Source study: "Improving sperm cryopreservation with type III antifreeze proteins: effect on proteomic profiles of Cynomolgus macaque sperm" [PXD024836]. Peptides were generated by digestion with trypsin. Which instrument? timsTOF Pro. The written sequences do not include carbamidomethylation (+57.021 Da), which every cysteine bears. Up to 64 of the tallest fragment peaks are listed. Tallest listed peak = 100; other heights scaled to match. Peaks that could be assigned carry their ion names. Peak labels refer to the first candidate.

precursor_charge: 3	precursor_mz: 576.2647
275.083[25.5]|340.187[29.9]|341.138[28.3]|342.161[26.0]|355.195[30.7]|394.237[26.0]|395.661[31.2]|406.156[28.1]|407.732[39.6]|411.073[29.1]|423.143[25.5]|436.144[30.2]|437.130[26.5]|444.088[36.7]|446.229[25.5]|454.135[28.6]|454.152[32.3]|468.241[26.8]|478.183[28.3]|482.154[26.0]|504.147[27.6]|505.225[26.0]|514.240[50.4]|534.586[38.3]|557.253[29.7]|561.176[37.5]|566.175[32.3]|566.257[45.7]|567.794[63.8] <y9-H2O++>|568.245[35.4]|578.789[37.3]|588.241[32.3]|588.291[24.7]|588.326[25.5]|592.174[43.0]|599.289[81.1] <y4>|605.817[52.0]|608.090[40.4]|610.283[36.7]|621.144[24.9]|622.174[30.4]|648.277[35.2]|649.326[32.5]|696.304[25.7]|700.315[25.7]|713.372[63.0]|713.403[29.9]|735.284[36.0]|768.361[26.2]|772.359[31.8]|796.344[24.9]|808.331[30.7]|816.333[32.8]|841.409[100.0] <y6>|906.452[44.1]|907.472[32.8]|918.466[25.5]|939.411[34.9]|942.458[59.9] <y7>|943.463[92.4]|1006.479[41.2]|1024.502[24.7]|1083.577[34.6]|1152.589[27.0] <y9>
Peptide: EADDSGPLTELEHWK, 0.90
Modifications: none; Monoisotopic mass: 1725.7846 Da; Mass error: -7.1 ppm; Explained intensity: 14%; Cleavages seen: 4 of 14; Residues the ladder does not order: E1-G6, P7-L8, E10-L11, E12-K15